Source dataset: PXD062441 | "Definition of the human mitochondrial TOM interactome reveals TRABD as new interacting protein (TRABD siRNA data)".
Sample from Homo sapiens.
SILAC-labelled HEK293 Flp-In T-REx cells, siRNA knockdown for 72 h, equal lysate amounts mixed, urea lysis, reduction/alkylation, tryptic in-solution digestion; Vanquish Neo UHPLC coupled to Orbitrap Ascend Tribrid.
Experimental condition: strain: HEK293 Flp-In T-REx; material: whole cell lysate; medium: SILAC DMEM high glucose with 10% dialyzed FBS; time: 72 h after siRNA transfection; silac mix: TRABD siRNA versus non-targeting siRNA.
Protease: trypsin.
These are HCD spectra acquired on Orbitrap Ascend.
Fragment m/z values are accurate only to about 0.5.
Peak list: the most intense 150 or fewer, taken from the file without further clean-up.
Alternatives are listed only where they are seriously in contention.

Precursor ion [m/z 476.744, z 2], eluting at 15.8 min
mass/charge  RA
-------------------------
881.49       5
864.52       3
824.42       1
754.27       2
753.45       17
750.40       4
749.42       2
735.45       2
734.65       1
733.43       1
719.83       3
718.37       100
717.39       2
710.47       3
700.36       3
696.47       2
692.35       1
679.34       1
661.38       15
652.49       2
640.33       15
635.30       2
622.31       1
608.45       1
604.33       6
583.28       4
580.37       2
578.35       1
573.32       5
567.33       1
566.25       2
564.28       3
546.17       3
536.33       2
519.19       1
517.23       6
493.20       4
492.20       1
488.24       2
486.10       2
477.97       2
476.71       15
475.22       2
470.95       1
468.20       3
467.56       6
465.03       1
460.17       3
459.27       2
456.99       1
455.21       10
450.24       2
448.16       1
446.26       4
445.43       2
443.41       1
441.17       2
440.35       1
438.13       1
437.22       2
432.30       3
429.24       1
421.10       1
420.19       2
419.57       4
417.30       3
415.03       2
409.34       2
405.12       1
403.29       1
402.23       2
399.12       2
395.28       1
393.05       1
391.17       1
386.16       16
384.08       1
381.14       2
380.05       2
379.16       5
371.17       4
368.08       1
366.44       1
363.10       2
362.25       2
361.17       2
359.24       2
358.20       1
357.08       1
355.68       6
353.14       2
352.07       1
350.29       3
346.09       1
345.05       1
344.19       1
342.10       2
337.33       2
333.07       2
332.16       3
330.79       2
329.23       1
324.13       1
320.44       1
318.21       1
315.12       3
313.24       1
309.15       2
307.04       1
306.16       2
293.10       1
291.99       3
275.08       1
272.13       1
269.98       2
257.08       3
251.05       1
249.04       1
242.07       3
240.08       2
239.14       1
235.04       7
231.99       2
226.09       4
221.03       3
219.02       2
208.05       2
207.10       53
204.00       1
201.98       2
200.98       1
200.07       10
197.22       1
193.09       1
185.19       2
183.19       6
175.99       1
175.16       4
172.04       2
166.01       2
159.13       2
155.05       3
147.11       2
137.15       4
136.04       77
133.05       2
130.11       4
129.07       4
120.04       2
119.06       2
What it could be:
1) AQLGPDESK(+8) (prob. 0.90)
Elemental formula: C33[13C]6H65N9[15N]2O16 | Intensity explained: 12% | Cleavages seen: 6 of 8 | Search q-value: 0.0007 | Protein match: Histidine--tRNA ligase, cytoplasmic (HARS1, P12081) | Organism: Homo sapiens
Annotated peaks: 155.05 = y1, 172.04 = a2, 183.19 = b2-NH3, 200.07 = b2, 371.17 = y3, 450.24 = b5-NH3, 564.28 = b6-H2O, 583.28 = y5, 640.33 = y6, 735.45 = y7-H2O, 753.45 = y7, 754.27 = y7 M+1, 881.49 = y8